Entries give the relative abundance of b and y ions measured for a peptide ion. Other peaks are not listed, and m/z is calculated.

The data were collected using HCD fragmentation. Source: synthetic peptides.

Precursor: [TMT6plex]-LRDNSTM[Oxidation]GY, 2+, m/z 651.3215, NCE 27
614.382, 999 b3+ | 688.261, 470 y6+ | 532.274, 380 b7++ | 560.785, 290 b8++ | 386.138, 160 y3+ |
239.103, 120 y2+ | 182.081, 80 y1+ | 487.186, 80 y4+ | 499.355, 70 b2+ | 959.389, 70 y8+ |
458.756, 60 b6++ | 574.218, 60 y5+ | 916.505, 60 b6+ | 364.716, 50 b4++ | 343.254, 40 b1+ |
408.232, 40 b5++ | 1063.540, 40 b7+

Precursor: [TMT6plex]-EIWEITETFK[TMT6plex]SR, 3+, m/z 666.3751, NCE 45
359.213, 999 b1+ | 472.297, 679 b2+ | 787.419, 589 b4+ | 658.376, 450 b3+ | 175.119, 300 y1+ |
1097.615, 140 y7+ | 867.525, 110 y5+ | 900.503, 110 b5+ | 262.151, 90 y2+ | 1210.699, 90 y8+ |
434.266, 80 y5++ | 996.568, 70 y6+ | 1339.742, 60 y9+ | 619.409, 40 y3+ | 766.477, 40 y4+ |
1001.551, 30 b6+ | 1130.593, 30 b7+ | 1525.821, 30 y10+ | 383.742, 20 y4++ | 605.853, 20 y8++ |
670.375, 20 y9++

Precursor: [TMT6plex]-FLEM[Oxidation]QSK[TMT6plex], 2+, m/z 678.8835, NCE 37
377.239, 999 b1+ | 619.365, 809 b3+ | 591.366, 729 y3+ | 490.323, 569 b2+ | 463.308, 480 y2+ |
376.276, 380 y1+ | 980.528, 70 y6+ | 738.402, 60 y4+ | 867.444, 50 y5+ | 766.401, 40 b4+ |
894.459, 30 b5+

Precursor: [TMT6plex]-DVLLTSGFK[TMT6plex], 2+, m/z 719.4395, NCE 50
345.197, 999 b1+ | 444.266, 420 b2+ | 557.350, 230 b3+ | 376.276, 110 y1+ | 670.434, 50 b4+ |
580.366, 40 y3+ | 523.344, 30 y2+ | 667.398, 30 y4+ | 768.445, 30 y5+ | 771.481, 10 b5+

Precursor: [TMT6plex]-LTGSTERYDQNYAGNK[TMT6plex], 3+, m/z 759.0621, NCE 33
626.822, 999 b9++ | 547.340, 929 y3+ | 618.377, 849 y4+ | 343.254, 679 b1+ | 1023.542, 659 y7+ |
376.276, 569 y1+ | 818.446, 410 b6+ | 781.441, 390 y5+ | 966.966, 360 y15++ | 588.355, 330 b4+ |
689.403, 330 b5+ | 444.302, 250 b2+ | 487.777, 230 b7++ | 501.323, 230 b3+ | 895.484, 230 y6+ |
1252.637, 220 b9+ | 490.319, 210 y2+ | 747.873, 180 b11++ | 729.370, 160 y10++ | 829.405, 140 b12++ |
916.442, 140 y14++ | 1138.569, 140 y8+ | 1301.632, 140 y9+ | 690.852, 90 b10++ | 893.434, 90 b14++ |
950.455, 80 b15++ | 864.923, 70 b13++ | 569.309, 50 b8++ | 887.932, 50 y13++ | 793.892, 40 y11++ |
844.416, 40 y12++ | 1494.739, 40 b11+ | 1657.802, 40 b12+ | 1380.696, 30 b10+ | 1774.856, 30 y13+

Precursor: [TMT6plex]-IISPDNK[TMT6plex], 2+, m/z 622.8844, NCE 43
490.319, 999 y2+ | 343.254, 879 b1+ | 702.398, 420 y4+ | 456.338, 400 b2+ | 605.346, 340 y3+ |
543.370, 290 b3+ | 376.276, 260 y1+ | 755.450, 210 b5+ | 789.430, 110 y5+ | 902.514, 110 y6+ |
351.703, 40 y4++

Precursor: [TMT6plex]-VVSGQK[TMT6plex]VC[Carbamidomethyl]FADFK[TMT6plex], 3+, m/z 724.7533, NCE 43
329.239, 999 b1+ | 523.344, 989 y2+ | 376.276, 500 y1+ | 428.307, 390 b2+ | 515.339, 370 b3+ |
529.342, 290 b6++ | 700.419, 180 b5+ | 638.371, 170 y3+ | 709.408, 160 y4+ | 1016.507, 160 y6+ |
572.361, 130 b4+ | 825.458, 100 b11++ | 856.477, 100 y5+ | 578.876, 70 b7++ | 658.892, 70 b8++ |
1115.576, 70 y7+ | 922.511, 40 y12++ | 1057.677, 40 b6+ | 732.426, 30 b9++ | 736.920, 30 y8++ |
872.976, 30 y11++ | 829.460, 20 y10++ | 1156.745, 20 b7+

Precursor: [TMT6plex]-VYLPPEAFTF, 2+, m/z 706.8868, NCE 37
605.386, 999 b3+ | 492.302, 330 b2+ | 928.534, 120 b6+ | 267.134, 100 y2+ | 999.571, 100 b7+ |
329.239, 80 b1+ | 166.086, 70 y1+ | 702.439, 40 b4+ | 808.388, 10 y7+

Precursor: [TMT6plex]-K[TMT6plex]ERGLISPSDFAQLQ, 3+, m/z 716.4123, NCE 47
147.076, 999 y1+ | 771.456, 879 b10++ | 260.160, 250 y2+ | 621.900, 150 b7++ | 521.842, 130 b5++ |
578.384, 130 b6++ | 587.428, 90 b1+ | 436.790, 80 b3++ | 713.943, 80 b9++ | 465.300, 60 b4++ |
716.471, 60 b2+ | 358.739, 30 b2++ | 844.990, 30 b11++ | 294.218, 20 b1++ | 670.427, 20 b8++ |
872.572, 20 b3+ | 1042.677, 20 b5+ | 1242.793, 20 b7+ | 929.593, 10 b4+ | 1155.761, 10 b6+ |
1541.905, 10 b10+

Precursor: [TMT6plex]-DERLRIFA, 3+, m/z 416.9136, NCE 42
345.197, 999 b1+ | 315.674, 210 b3++ | 452.772, 180 y7++ | 237.123, 130 y2+ | 619.393, 110 y5+ |
474.240, 80 b2+ | 388.250, 60 y6++ | 506.309, 60 y4+ | 743.425, 60 b4+ | 450.267, 30 b5++ |
372.216, 20 b4++

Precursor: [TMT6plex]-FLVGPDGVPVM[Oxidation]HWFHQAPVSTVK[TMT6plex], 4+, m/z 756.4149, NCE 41
589.391, 999 b3+ | 490.323, 909 b2+ | 376.276, 819 y1+ | 663.424, 799 y4+ | 646.413, 789 b4+ |
915.514, 679 b7+ | 859.545, 619 y6+ | 377.239, 480 b1+ | 475.344, 410 y2+ | 858.492, 350 b6+ |
576.392, 320 y3+ | 1014.582, 250 b8+ | 930.582, 170 y7+ | 762.492, 160 y5+ | 1058.641, 50 y8+ |
1195.700, 40 y9+ | 722.389, 30 y17+++ | 430.276, 20 y6++ | 747.902, 20 b12++ | 1210.703, 20 b10+

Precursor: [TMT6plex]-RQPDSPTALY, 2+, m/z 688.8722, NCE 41
506.275, 999 b7++ | 726.410, 919 b4+ | 407.224, 380 b5++ | 455.751, 380 b6++ | 541.793, 380 b8++ |
386.271, 340 b1+ | 1011.542, 340 b7+ | 182.081, 300 y1+ | 813.442, 260 b5+ | 1082.579, 260 b8+ |
514.330, 160 b2+ | 295.165, 120 y2+ | 598.335, 40 b9++ | 611.383, 40 b3+